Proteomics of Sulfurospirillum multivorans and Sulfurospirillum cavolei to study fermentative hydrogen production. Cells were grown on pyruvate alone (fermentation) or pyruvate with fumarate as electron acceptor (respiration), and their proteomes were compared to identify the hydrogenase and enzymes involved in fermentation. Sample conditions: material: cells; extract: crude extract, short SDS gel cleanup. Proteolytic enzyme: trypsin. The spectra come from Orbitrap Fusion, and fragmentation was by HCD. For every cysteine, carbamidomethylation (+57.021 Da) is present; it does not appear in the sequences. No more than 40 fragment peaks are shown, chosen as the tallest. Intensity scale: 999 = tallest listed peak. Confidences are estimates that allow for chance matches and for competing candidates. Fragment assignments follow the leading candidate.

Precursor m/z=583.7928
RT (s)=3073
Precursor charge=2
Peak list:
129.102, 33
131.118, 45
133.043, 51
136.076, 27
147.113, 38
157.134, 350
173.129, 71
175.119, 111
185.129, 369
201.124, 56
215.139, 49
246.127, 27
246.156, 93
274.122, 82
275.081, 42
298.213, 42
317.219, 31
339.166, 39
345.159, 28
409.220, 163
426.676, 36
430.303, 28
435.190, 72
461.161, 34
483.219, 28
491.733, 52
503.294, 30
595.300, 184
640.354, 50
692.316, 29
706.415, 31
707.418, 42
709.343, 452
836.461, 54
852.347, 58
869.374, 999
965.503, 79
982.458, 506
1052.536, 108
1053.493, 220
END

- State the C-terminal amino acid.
  Arginine, R.

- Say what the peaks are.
  y6: 869.374
y7: 982.458
y5: 709.343
b2: 185.129
a2: 157.134
y8: 1053.493
y4: 595.300
y3: 409.220
y1: 175.119
y2: 246.156
int IC: 274.122
y6 2+: 435.190
y6-NH3: 852.347
y7 2+: 491.733
immonium C(cam): 133.043
b3: 298.213
int CN: 275.081
y6-NH3 2+: 426.676
int CNW: 461.161
y5-NH3: 692.316
y7-NH3 2+: 483.219
int AIC: 345.159
immonium Y: 136.076
int IC-CO: 246.127

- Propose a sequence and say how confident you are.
  LAICNWYAR, 99%

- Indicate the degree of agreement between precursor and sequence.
  The deviation from the calculated m/z of 583.7924 is +0.7 ppm.